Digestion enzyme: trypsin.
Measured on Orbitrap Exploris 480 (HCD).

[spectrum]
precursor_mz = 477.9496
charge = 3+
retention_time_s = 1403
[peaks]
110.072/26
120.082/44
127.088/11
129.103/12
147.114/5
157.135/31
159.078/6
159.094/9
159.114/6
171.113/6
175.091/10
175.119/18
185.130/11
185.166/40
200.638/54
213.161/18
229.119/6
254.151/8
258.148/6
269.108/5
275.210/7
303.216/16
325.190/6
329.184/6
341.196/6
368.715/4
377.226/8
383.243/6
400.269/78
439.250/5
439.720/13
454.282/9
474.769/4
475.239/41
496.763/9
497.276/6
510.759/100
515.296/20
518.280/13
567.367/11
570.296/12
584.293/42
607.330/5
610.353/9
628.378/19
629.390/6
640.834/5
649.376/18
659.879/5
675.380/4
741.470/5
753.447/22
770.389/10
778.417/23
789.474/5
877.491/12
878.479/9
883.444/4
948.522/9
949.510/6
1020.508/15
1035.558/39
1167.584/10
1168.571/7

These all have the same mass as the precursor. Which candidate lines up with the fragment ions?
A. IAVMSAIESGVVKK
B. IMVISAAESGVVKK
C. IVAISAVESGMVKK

C. Matched b and y fragment ions: 4 for A, 3 for B and 13 for C.

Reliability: high, 99%
Annotated peaks: a2 (185.166), y10 (1035.558), y7 (778.417), b2 (213.161), y6 (649.376), y10++ (518.280), y8 (877.491), y1-H2O (129.103), y9 (948.522), y12++ (610.353), y2 (275.210), y6++ (325.190), SAV internal (258.148), y1 (147.114), y8++ (439.250), y13++ (659.879), y9++ (474.769)
Probable second peptide in the scan: HMDRLPQAAFIIDPKR/4 at m/z 477.77, with y1 (175.119), b2 (269.108), y2 (303.216), y3 (400.269), y4 (515.296), y5 (628.378), y6 (741.470), b9 (1020.508), b10 (1167.584)